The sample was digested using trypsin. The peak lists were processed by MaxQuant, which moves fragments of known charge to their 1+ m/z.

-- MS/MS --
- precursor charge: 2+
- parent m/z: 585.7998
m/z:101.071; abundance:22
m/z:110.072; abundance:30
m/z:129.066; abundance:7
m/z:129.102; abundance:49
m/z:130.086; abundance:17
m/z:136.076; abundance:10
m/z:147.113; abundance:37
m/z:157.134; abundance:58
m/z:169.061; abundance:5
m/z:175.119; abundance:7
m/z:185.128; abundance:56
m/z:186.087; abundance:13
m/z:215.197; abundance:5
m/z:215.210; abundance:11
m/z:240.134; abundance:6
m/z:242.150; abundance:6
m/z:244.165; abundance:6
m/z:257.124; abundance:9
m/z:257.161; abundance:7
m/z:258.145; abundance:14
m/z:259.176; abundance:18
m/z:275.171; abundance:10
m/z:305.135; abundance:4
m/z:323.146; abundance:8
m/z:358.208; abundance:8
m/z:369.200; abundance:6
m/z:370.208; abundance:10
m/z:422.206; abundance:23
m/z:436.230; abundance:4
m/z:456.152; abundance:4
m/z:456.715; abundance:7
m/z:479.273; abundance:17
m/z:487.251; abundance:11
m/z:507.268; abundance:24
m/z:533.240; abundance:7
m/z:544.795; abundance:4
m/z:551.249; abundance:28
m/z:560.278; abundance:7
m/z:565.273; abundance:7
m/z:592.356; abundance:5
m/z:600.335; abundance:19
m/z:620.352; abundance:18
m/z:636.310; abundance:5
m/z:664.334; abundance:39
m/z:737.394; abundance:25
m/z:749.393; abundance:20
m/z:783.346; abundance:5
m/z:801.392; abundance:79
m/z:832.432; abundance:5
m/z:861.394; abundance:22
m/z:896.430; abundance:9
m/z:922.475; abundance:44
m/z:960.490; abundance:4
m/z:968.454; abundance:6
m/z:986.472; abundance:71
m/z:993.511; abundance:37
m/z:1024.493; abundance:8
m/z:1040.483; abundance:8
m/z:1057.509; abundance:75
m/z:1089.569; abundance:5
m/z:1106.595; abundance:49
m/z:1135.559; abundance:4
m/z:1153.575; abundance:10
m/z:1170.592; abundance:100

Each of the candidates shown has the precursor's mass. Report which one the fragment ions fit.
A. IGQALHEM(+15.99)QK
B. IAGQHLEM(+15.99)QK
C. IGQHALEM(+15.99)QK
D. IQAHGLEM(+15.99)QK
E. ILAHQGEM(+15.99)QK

B, that is, IAGQHLEM(+15.99)QK. Number of matched b and y ions: 11 for A, 16 for B, 12 for C, 12 for D and 9 for E.

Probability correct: 0.99
Peak labels:
- 101.071: immonium Q
- 110.072: immonium H
- 129.066: internal AG
- 129.102: y1-18
- 130.086: y1-17
- 147.113: y1
- 157.134: a2
- 185.128: b2
- 186.087: internal GQ
- 242.150: b3
- 257.124: internal AGQ
- 257.161: y2-18
- 258.145: y2-17
- 275.171: y2
- 323.146: internal GQH
- 358.208: y3-64
- 370.208: b4
- 422.206: y3
- 436.230: internal GQHL
- 456.715: y7-17^2
- 479.273: a5
- 487.251: y4-64
- 507.268: b5
- 533.240: y4-18
- 551.249: y4
- 592.356: a6
- 600.335: y5-64
- 620.352: b6
- 664.334: y5
- 737.394: y6-64
- 749.393: b7
- 801.392: y6
- 832.432: b8-64
- 896.430: b8
- 922.475: y8-64
- 960.490: b9-64
- 968.454: y8-18
- 986.472: y8
- 993.511: y9-64
- 1024.493: b9
- 1040.483: y9-17
- 1057.509: y9
- 1170.592: precursor